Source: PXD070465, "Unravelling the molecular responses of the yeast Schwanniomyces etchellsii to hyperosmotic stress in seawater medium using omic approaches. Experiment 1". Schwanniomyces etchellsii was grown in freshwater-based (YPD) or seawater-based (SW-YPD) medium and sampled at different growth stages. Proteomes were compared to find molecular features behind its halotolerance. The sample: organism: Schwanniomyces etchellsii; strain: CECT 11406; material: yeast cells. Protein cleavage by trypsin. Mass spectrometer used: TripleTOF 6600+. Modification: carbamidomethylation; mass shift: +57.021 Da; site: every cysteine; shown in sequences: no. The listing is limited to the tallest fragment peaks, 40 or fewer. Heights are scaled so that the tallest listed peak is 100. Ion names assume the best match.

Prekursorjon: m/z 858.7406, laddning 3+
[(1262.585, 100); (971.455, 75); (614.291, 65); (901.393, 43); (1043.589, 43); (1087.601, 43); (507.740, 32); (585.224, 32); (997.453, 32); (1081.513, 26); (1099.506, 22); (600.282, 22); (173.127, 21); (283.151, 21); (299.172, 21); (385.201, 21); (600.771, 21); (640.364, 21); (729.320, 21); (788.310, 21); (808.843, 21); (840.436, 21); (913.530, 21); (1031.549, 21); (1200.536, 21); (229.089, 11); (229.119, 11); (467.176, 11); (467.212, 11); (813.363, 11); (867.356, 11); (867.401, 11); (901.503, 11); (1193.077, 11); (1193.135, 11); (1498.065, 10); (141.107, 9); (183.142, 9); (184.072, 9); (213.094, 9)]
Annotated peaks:
614.29	y4
729.32	y5 +D
971.46	y7 +LE
1099.51	y8 +Q
1262.59	y9 +Y
788.31	b7
901.39	b8 +I
1081.51	y8-H2O
585.22	b5-NH3
997.45	b9-NH3
229.12	int DI
299.17	int INA
ID: QETENADIINALYQLEDFYER
P(correct): 90%
Competing matches: nothing close
Modified residues: none
Chemical formula: C113H168N28O41
Calculated mass: 2573.1922 Da
Mass error: +3.0 ppm
Observed mass: 2573.200 Da